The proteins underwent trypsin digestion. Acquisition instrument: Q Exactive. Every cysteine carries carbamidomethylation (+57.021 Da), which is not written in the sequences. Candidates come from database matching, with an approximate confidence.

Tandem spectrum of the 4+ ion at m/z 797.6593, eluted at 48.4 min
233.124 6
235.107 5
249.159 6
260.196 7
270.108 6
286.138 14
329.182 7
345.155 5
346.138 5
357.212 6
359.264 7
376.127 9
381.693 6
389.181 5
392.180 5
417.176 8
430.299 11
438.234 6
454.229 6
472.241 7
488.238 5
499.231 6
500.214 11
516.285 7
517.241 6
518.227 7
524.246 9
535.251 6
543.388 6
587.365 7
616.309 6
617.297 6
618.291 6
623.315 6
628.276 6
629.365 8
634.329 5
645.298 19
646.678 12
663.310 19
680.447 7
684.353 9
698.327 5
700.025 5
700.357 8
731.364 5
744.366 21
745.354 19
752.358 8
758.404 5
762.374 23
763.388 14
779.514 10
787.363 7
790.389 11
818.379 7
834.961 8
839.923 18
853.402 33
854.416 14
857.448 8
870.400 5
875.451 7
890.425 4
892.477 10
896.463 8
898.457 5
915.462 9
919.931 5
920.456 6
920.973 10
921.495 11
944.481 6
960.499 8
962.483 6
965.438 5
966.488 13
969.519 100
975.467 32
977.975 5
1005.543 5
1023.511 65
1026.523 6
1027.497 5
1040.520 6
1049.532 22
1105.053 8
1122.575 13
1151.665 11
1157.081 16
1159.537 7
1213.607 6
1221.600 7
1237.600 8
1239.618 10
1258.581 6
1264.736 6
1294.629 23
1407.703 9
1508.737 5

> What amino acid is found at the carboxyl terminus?
Lysine (K)

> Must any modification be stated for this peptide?
No modifications to list.

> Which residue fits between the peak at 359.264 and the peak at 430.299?
The step is 71.035; alanine (A) has residue mass 71.037 and matches it.

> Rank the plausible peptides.
QSFATQVLSQCPGDFEQLKEDVHLAVLK 0.99

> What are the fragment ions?
mz,ion
969.519,y17^2
762.374,b7
1049.532,y18^2
744.366,b7-H2O
745.354,b7-NH3
645.298,b6-H2O
663.310,b6
1157.081,y20^2
646.678,y17^3
1151.665,y10
430.299,y4
892.477,y15^2
779.514,y7
376.127,int(SQC)
857.448,b8-H2O
700.357,y18^3 M+1
417.176,b4-NH3
960.499,y17-H2O^2
1105.053,y19-NH3^2
834.961,y14^2
260.196,y2
359.264,y3
518.227,b5-NH3
472.241,int(KEDV)
329.182,int(TQV)
875.451,b8
680.447,y6
1040.520,y18-H2O^2
270.108,int(PGD)
944.481,b9-H2O
543.388,y5
517.241,b5-H2O
1213.607,y21^2
535.251,b5
962.483,b9
700.025,y18^3
235.107,int(SF)
345.155,b3-H2O
346.138,b3-NH3

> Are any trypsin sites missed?
1, on the C-terminal side of K19.

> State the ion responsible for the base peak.
The ion y17^2 accounts for m/z 969.519: the last 17 residues (PGDFEQLKEDVHLAVLK), charge 2+.